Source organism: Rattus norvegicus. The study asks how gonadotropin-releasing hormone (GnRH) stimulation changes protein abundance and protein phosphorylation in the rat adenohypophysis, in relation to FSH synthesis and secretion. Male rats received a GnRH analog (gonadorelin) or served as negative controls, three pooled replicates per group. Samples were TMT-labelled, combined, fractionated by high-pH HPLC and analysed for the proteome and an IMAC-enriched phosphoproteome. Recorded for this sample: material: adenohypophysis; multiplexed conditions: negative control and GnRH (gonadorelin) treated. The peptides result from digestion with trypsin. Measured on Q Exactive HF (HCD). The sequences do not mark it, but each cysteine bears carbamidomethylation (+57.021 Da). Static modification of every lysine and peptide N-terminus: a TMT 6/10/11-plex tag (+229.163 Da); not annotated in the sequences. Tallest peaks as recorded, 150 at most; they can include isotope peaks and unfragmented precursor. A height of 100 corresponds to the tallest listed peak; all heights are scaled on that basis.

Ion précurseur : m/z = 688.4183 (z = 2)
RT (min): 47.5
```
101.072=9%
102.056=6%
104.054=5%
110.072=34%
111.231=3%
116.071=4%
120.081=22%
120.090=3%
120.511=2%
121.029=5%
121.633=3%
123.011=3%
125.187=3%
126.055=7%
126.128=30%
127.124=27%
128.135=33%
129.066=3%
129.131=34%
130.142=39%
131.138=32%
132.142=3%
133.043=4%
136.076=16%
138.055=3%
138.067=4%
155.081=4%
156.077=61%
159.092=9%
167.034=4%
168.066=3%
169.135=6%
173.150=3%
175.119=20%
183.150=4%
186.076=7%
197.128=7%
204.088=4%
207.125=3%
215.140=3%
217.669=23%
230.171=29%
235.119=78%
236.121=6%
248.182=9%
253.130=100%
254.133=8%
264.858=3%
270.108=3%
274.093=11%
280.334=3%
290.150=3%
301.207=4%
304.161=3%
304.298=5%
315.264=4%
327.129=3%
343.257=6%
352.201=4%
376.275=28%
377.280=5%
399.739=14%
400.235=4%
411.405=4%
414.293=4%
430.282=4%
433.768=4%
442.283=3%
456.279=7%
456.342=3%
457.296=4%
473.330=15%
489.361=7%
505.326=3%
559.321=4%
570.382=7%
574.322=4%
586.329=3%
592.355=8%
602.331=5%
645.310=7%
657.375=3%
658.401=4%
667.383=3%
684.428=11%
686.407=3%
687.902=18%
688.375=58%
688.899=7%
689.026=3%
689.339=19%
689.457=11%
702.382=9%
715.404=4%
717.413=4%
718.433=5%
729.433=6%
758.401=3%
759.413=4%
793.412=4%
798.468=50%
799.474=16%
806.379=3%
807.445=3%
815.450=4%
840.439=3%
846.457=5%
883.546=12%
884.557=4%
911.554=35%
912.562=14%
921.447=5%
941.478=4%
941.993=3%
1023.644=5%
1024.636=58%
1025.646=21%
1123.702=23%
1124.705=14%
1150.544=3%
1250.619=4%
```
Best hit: LGGINNILVPH
Match probability: 99%
Competing matches: -
Precursor error: +2.5 ppm | Explained intensity: 57% | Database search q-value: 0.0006 | Order not shown by the fragments: none
Ions assigned:
y(1)+: 156.077
y(2)+: 253.130
y(3)+: 352.201
b(1)+: 343.257
b(3)+: 457.296
b(4)+: 570.382
b(5)+: 684.428
b(6)+: 798.468
b(7)+: 911.554
b(8)+: 1024.636
b(9)+: 1123.702
y(1)-H2O+: 138.067
y(2)-H2O+: 235.119
a(1)+: 315.264
internal VP-CO: 169.135
internal VP: 197.128
imm. H: 110.072
cleaved tag: 230.171
reporter ion: 126.128
reporter ion: 127.124
reporter ion: 128.135
reporter ion: 129.131
reporter ion: 130.142
reporter ion: 131.138
reporter ion iso1: 132.142
y(2)-H2O+ iso1: 236.121
y(2)+ iso1: 254.133
b(6)+ iso1: 799.474
b(7)+ iso1: 912.562
b(8)+ iso1: 1025.646
b(9)+ iso1: 1124.705